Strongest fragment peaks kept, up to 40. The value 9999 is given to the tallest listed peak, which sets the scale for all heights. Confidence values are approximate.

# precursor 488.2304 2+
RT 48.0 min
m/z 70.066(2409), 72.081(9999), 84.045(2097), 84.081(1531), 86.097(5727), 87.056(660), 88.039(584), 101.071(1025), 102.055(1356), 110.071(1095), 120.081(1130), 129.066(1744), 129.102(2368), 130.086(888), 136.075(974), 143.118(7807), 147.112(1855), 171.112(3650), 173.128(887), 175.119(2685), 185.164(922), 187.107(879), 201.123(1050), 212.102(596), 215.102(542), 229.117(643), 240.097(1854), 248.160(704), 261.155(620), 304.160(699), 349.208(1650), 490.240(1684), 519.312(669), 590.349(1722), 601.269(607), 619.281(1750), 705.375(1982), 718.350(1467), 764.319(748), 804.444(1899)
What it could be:
* EQVEWER: confident
Modifications: none
Mass error: +0.5 ppm
Bonds covered: 5 of 6
From protein: Protein enabled homolog (Enah, Q03173)
Organism: Mus musculus
Order not fixed by the main ion series: E1-Q2
Identified fragments:
m/z 72.08: Imm-V
m/z 84.05: Imm-E-H2O
m/z 101.07: Imm-Q
m/z 102.06: a(1)+
m/z 175.12: y(1)+
m/z 240.10: b(2)-H2O+
m/z 304.16: y(2)+
m/z 490.24: y(3)+
m/z 601.27: y(4)-H2O+
m/z 619.28: y(4)+
m/z 718.35: y(5)+

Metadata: The sample material stems from Mus musculus. Experimental condition: genotype: wild type. For digestion, trypsin was used. The spectra come from Q Exactive Plus, and fragmentation was by HCD.